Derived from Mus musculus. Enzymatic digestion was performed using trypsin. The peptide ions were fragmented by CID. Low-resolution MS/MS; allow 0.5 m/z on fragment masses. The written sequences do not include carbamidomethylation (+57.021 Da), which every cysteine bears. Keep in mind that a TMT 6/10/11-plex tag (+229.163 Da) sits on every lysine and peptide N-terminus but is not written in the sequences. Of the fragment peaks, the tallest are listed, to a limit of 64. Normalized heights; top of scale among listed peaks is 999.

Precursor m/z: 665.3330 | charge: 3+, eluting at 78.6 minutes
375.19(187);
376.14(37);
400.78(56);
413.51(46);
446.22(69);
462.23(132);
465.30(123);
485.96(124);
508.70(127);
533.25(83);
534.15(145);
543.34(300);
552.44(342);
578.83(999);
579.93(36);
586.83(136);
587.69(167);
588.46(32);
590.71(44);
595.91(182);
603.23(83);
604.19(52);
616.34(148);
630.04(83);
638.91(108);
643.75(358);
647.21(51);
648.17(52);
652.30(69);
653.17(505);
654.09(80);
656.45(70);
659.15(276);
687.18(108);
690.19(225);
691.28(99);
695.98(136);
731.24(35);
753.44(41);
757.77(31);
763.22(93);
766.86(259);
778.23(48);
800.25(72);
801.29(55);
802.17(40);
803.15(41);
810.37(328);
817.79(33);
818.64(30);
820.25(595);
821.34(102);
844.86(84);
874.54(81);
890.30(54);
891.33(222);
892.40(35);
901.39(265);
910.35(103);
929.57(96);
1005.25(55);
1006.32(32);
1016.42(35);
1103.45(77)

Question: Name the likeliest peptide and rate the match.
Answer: AGSELLESSAGDDASSLR
Estimated confidence: almost certain, 99%

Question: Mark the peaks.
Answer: {"375.19": "y3", "376.14": "y3+i", "446.22": "y9²⁺", "462.23": "y4", "465.30": "b7²⁺", "533.25": "y5", "543.34": "b9-H2O²⁺", "552.44": "b9²⁺", "578.83": "b10-H2O²⁺", "587.69": "b10²⁺", "616.34": "b11²⁺", "648.17": "y6", "687.18": "b5", "731.24": "b13²⁺", "757.77": "b14-H2O²⁺", "763.22": "y7", "810.37": "b15²⁺", "820.25": "y8", "821.34": "y8+i", "844.86": "b16-H2O²⁺", "891.33": "y9", "892.40": "y9+i", "901.39": "b17-H2O²⁺ or a7", "910.35": "b17²⁺", "929.57": "b7", "1016.42": "b8", "1103.45": "b9"}

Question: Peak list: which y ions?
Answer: y3, y4, y5, y6, y7, y8 and y9.

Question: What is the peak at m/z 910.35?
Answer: The peak at m/z 910.35 is assigned to b17²⁺, which represents the first 17 residues (AGSELLESSAGDDASSL), charge 2+.

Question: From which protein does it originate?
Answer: Microtubule-actin cross-linking factor 1, isoforms 6/7 (Macf1, Q69ZZ9), residues 2205 to 2222.

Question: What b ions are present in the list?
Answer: b5, b7, b8, b9, b10, b11, b13, b15 and b17.